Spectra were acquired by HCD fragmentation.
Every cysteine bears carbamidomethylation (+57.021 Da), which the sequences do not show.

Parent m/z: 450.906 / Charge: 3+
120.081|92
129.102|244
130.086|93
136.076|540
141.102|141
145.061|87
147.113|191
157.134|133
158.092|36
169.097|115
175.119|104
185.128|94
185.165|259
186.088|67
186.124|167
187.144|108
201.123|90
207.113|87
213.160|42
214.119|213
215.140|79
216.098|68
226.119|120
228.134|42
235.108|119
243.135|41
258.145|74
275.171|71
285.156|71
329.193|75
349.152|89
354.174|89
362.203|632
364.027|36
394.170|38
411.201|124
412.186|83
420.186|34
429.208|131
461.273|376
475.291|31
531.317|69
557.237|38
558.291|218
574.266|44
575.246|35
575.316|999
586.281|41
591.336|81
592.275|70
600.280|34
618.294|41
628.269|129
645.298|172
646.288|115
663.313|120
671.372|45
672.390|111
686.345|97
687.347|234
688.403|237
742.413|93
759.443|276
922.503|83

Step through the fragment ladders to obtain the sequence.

Precursor: m/z 450.906; charge: 3+; neutral mass: 1349.696 Da.

The y series is read from the C-terminus and starts from water plus a proton (19.018):
y1 147.113: +128.095 = K
y2 275.171: +128.058 = Q
y3 362.203: +87.032 = S
y4 461.273: +99.070 = V
y5 575.316: +114.043 = N
y6 688.403: +113.087 = L/I
y7 759.443: +71.040 = A
y8 922.503: +163.060 = Y
Step from the final y ion to the whole peptide (MH+): 428.20 = residues not identified by this step

b-ion ladder, read starting at the N-terminus, from a single proton (1.007):
b2 145.061: +144.054 = a gap (could be G + S, in either order)
b? 429.208: +284.147 = a gap (could be F + H, or Q + R, in either order)
b? 592.275: +163.067 = Y
b? 663.313: +71.038 = A

Partial sequence: [gap 144.054][gap 284.147]YALNVSQK. I and L are not distinguished.

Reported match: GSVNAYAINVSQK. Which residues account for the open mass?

144.054 = GS (calculated 144.053)
284.147 = VNA (calculated 284.148)
The peptide's calculated mass is 1349.694 Da.

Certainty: 0.99
Fragment assignments:
y5: 575.32
y3: 362.20
imm. Y: 136.08
y4: 461.27
y7: 759.44
y1-H2O: 129.10
y6: 688.40
y5-NH3: 558.29
VN internal: 214.12
y1: 147.11
b7-H2O: 645.30
VN-CO internal: 186.12
AI-CO internal: 157.13
b5: 429.21
b5-H2O: 411.20
b3-H2O: 226.12
b7: 663.31
AY internal: 235.11
b7-NH3: 646.29
AI internal: 185.13
y1-NH3: 130.09
y7-NH3: 742.41
NAY internal: 349.15
b2: 145.06
AY-CO internal: 207.11
b5-NH3: 412.19
y8: 922.50
y2-NH3: 258.15
y2: 275.17
VNA internal: 285.16
b6: 592.28
SQ internal: 216.10
NA internal: 186.09
y6-NH3: 671.37
b6-H2O: 574.27
IN internal: 228.13
NA-CO internal: 158.09
b6-NH3: 575.25
NAYA internal: 420.19